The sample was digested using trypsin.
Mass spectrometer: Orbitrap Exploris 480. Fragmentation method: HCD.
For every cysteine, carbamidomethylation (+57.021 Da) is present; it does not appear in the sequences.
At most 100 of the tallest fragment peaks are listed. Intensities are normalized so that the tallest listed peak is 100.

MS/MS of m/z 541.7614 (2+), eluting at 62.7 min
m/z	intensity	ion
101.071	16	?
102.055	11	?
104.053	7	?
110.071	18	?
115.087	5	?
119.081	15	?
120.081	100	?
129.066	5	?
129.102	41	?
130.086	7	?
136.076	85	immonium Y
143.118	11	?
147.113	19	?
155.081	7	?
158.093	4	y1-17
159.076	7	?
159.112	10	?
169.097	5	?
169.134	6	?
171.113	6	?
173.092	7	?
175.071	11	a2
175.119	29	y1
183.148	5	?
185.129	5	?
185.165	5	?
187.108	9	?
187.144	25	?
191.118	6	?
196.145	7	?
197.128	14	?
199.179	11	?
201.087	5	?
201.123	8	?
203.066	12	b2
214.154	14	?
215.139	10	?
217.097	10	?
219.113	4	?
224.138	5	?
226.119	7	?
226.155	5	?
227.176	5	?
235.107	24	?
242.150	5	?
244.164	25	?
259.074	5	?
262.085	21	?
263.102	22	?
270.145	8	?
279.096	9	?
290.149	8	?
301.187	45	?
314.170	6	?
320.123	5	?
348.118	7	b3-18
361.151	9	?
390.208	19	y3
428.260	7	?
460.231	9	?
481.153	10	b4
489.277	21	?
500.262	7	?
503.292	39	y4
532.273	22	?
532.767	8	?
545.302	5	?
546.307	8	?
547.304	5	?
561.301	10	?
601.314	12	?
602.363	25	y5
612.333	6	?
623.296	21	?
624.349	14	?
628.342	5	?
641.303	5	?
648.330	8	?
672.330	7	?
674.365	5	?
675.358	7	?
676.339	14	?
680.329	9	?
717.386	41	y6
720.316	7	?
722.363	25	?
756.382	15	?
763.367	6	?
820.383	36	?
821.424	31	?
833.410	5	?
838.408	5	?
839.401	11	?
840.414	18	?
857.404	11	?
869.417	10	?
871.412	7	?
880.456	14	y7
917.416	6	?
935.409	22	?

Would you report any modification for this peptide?
None to report.

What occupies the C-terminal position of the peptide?
R, arginine.

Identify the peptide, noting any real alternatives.
  DSYDVITNR, 0.90
Likely interfering peptide: TCVVYGMPR (2+, m/z 541.76): b2 262.085 | b3 361.151 | y4 460.231 | y5 623.296 | y6 722.363